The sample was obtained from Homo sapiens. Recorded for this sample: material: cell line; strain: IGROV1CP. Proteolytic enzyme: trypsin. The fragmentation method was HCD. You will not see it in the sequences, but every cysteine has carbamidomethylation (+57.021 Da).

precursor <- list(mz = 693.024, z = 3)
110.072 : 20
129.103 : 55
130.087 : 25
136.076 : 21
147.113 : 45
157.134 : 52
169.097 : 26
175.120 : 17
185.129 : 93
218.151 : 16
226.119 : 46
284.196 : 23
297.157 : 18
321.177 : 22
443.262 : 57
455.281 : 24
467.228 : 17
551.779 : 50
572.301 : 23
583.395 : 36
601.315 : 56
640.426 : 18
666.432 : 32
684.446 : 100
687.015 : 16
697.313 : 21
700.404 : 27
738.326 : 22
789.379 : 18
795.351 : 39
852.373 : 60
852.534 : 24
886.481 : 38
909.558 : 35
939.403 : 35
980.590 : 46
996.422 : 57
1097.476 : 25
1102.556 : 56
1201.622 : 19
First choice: RVTLLTPAGATGSGGGTSGDSSK (very high)
Modified residues: none
Molecular formula: C84H145N27O34
Protein match: Regulator of nonsense transcripts 3B (UPF3B, Q9BZI7)
Taxon: Homo sapiens
Peak labels:
110.072 : 20 ?
129.103 : 55 y1-H2O
130.087 : 25 y1-NH3
136.076 : 21 ?
147.113 : 45 y1
157.134 : 52 ?
169.097 : 26 int PA
175.120 : 17 ?
185.129 : 93 ?
218.151 : 16 ?
226.119 : 46 int PAG
284.196 : 23 ?
297.157 : 18 int PAGA
321.177 : 22 y3
443.262 : 57 ?
455.281 : 24 b9^2
467.228 : 17 ?
551.779 : 50 ?
572.301 : 23 ?
583.395 : 36 b5
601.315 : 56 ?
640.426 : 18 ?
666.432 : 32 b6-H2O
684.446 : 100 b6
687.015 : 16 prec-H2O^3
697.313 : 21 y17^2
700.404 : 27 ?
738.326 : 22 y8
789.379 : 18 ?
795.351 : 39 y9
852.373 : 60 y10
852.534 : 24 b8
886.481 : 38 ?
909.558 : 35 b9
939.403 : 35 y11
980.590 : 46 b10
996.422 : 57 y12
1097.476 : 25 y13
1102.556 : 56 ?
1201.622 : 19 ?